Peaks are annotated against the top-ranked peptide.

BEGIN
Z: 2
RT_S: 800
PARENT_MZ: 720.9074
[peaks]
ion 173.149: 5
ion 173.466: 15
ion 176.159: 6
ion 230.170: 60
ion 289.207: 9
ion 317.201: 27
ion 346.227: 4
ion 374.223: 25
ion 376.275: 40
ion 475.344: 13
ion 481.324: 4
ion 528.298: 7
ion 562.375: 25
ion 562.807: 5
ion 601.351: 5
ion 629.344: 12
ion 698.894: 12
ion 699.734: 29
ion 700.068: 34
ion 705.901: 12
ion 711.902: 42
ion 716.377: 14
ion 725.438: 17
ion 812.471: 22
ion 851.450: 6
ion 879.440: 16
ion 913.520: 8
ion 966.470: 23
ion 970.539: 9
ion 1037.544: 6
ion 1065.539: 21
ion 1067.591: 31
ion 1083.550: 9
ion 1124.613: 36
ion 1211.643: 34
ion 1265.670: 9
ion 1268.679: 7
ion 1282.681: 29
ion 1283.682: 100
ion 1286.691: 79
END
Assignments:
cleaved tag 230.170
a1 289.207
b1 317.201
a2 346.227
b2 374.223
y1 376.275
y2 475.344
b4 528.298
y3 562.375
y9++ 562.807
a5 601.351
b5 629.344
precursor-H2O++ 711.902
b6 716.377
y4 725.438
y5 812.471
a7 851.450
b7 879.440
y6 913.520
b8 966.470
y7 970.539
a9 1037.544
b9 1065.539
y8 1067.591
y9 1124.613
Possible identities:
1. [TMT6plex]-SGPGTSYSVK[TMT6plex], very high, 99%
Modifications: a TMT 6/10/11-plex tag on the N-terminus and a TMT 6/10/11-plex tag on K10; Elemental formula: C58[13C]8H107N13[15N]2O20; Theoretical neutral mass: 1439.8026 Da; Matched intensity: 56%; Neutral mass: 1439.800 Da

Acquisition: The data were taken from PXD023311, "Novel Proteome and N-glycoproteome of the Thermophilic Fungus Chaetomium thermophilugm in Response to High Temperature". Source organism: Thermochaetoides thermophila. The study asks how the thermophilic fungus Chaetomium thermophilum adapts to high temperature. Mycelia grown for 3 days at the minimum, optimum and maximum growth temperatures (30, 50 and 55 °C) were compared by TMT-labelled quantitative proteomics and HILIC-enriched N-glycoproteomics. Proteins were cut into peptides with trypsin. Instrument used: Q Exactive Plus. Fragmentation used: HCD.